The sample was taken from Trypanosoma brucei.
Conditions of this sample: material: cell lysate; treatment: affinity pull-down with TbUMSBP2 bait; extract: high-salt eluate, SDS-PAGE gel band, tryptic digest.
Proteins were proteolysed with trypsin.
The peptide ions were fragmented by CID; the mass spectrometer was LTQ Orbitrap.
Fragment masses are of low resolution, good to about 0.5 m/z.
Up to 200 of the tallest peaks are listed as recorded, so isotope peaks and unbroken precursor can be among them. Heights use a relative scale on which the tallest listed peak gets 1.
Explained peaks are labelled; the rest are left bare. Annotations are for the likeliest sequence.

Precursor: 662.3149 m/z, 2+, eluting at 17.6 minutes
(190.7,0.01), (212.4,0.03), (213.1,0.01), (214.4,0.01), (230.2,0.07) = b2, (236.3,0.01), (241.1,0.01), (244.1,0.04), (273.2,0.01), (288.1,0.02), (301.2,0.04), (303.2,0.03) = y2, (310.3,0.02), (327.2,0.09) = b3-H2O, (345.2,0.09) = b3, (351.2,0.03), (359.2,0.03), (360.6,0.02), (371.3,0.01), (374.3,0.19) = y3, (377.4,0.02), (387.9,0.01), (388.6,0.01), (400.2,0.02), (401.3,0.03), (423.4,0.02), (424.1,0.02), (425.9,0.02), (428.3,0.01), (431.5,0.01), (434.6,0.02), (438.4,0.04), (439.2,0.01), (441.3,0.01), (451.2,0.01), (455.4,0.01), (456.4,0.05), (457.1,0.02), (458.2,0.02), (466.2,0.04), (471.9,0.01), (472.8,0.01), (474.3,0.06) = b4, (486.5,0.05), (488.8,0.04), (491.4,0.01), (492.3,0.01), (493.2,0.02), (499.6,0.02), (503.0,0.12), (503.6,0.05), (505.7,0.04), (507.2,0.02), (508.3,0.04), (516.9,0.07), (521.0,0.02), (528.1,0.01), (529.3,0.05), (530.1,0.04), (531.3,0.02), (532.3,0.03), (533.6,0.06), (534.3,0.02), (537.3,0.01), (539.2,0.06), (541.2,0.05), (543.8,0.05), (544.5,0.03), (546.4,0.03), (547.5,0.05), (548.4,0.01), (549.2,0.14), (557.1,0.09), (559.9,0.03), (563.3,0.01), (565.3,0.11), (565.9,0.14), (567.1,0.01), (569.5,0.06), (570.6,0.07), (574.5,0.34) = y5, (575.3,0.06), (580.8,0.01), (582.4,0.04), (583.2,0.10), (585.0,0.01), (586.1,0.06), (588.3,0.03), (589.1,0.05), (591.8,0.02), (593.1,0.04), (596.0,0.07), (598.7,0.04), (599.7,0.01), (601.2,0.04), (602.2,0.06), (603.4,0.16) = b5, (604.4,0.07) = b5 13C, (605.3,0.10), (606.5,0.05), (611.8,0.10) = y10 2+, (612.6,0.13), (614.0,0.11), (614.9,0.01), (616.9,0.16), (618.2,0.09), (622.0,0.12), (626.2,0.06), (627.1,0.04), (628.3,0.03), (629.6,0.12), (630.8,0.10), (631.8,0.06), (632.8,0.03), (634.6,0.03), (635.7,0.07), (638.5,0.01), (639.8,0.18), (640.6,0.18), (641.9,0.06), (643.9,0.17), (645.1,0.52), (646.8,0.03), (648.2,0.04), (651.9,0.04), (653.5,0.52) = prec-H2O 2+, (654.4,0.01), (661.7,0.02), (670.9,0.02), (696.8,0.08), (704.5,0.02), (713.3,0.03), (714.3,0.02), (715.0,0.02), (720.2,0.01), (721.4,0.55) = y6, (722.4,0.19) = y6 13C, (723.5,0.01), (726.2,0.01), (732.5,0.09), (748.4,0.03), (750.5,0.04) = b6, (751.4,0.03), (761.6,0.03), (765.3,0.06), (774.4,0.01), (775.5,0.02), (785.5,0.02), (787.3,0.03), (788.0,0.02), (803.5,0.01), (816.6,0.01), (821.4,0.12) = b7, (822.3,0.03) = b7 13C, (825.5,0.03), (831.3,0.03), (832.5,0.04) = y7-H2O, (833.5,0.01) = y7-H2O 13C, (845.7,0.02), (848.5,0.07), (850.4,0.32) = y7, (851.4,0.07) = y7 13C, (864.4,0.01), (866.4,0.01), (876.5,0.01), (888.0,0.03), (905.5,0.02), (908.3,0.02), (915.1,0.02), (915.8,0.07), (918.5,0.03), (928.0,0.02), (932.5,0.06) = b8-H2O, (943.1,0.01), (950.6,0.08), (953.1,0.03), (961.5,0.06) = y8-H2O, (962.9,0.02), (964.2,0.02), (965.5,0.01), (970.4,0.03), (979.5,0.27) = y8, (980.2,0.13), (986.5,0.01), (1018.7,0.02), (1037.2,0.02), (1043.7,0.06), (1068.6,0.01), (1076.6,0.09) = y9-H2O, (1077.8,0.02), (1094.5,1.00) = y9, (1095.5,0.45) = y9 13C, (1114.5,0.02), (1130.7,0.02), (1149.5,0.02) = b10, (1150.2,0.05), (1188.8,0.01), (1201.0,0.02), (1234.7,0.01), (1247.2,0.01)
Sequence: TKDEEFAEAQR 99%
Formula: C55H86N16O22
Monoisotopic mass: 1322.6103 Da
Precursor mass error: +3.8 ppm
Explained intensity: 41%
Source protein: Uncharacterized protein (Tb08.26N11.500, Q581X9)
Location: 195-205